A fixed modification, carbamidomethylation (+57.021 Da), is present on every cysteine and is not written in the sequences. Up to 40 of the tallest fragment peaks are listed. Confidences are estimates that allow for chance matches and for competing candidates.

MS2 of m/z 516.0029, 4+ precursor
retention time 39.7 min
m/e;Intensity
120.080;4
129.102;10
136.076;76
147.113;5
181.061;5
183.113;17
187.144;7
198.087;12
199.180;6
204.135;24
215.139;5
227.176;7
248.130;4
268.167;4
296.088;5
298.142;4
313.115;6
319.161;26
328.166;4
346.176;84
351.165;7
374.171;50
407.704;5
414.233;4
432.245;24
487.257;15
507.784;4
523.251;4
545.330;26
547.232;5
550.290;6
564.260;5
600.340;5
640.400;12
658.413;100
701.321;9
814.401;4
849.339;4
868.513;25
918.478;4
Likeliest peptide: GLPPSHAQYDFMERLDGK
How sure: very likely, 90%
Modifications: none | Elemental formula: C91H137N25O28S | Monoisotopic mass: 2059.9786 Da | Intensity explained: 30% | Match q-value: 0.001 | Protein match: Teneurin-2 (TENM2, Q9NT68) | Location: 498-515 | Observed mass: 2059.982 Da | Stretches of unproven order: G1-P3, P4-A7, Q8-R14
Identified fragments: Imm-F at 120.080, y1-H2O at 129.102, Imm-Y at 136.076, y1 at 147.113, y2 at 204.135, b3 at 268.167, y3 at 319.161, y4-H2O at 414.233, y4 at 432.245, int FMER at 564.260, y11^2 at 701.321

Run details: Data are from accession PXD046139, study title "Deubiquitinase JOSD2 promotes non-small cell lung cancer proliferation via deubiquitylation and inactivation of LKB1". Origin (species): Homo sapiens. The sample: material: cell lysate affinity pull-down. Proteolysis was carried out with trypsin. Peptides were fragmented with HCD and the spectra were recorded on Q Exactive Plus.